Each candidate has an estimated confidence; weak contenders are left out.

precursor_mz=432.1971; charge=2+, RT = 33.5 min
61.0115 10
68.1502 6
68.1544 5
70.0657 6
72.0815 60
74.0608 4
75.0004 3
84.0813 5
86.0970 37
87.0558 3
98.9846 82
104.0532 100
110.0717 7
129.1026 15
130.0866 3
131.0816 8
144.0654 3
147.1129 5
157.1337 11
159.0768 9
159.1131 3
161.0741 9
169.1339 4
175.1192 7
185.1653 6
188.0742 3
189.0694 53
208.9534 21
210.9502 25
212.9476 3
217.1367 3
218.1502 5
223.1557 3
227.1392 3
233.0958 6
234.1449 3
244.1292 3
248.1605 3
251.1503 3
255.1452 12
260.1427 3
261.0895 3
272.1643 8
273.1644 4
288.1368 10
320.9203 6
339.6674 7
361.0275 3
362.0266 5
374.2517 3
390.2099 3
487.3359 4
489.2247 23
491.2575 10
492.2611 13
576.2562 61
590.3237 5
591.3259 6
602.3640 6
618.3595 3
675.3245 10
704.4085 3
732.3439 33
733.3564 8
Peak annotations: [(70.0657, "imm. P"), (72.0815, "imm. V"), (104.0532, "imm. M"), (161.0741, "a2"), (175.1192, "y1"), (189.0694, "b2"), (244.1292, "GVS internal"), (255.1452, "y2-NH3"), (260.1427, "a3"), (288.1368, "b3"), (489.2247, "y4"), (576.2562, "y5"), (675.3245, "y6"), (732.3439, "y7")]
Best hit: MGVSGC(+57.02)PR
Est. probability: 99%
Mass error: +0.8 ppm | Intensity explained: 49% | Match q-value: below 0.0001 | Neutral mass: 862.380 Da

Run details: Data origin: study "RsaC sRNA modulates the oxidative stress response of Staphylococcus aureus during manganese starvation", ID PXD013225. The analysed material came from Staphylococcus aureus. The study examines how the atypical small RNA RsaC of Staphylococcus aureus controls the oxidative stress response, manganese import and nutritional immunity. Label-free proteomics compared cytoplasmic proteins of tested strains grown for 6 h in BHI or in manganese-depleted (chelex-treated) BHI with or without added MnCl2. The sample: material: cytoplasmic proteins; method: label-free nanoLC-MS/MS. Enzyme used for proteolysis: trypsin.